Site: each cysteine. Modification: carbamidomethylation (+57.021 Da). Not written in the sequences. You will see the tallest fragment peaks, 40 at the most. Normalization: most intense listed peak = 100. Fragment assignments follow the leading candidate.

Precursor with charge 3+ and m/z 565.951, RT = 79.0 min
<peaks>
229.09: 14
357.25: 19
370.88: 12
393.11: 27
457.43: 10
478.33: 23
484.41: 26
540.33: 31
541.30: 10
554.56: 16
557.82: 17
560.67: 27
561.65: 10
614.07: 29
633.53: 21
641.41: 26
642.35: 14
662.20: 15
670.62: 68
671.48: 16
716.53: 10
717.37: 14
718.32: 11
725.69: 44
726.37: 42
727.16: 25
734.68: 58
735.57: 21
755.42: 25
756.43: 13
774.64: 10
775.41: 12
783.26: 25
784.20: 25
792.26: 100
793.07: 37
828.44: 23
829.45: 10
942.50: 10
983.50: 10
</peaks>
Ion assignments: 393.11 y3, 540.33 y4, 641.41 y5, 755.42 y6, 983.50 y8, 614.07 y10(2+), 670.62 y11(2+), 734.68 y12(2+), 792.26 y13(2+), 229.09 b2, 357.25 b3, 828.44 b7, 541.30 y4 isotope, 642.35 y5 isotope, 756.43 y6 isotope, 829.45 b7 isotope
Peptide: LDQLDKDINTFSMR [high, 99%]
Molecular formula: C72H118N20O25S
Intensity explained: 50%
Protein match: Nucleolar protein 56 (NOP56, O00567)
Position in protein: 175-188
Organism: Homo sapiens
Neutral mass: 1694.831 Da
Cleavage: one end was not made by the enzyme
Order not fixed by the main ion series: D5-K6, S12-R14

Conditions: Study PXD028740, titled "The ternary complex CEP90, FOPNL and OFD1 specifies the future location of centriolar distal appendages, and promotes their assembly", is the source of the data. Taxon: Homo sapiens. Sample conditions: strain: HEK293 Flp-In T-REx; material: centrosome-nucleus complexes; extract: streptavidin pull-down (BioID). The enzyme used for digestion was trypsin. Fragment spectra were generated by CID and measured on Orbitrap Fusion. Fragment tolerance: 0.5 m/z.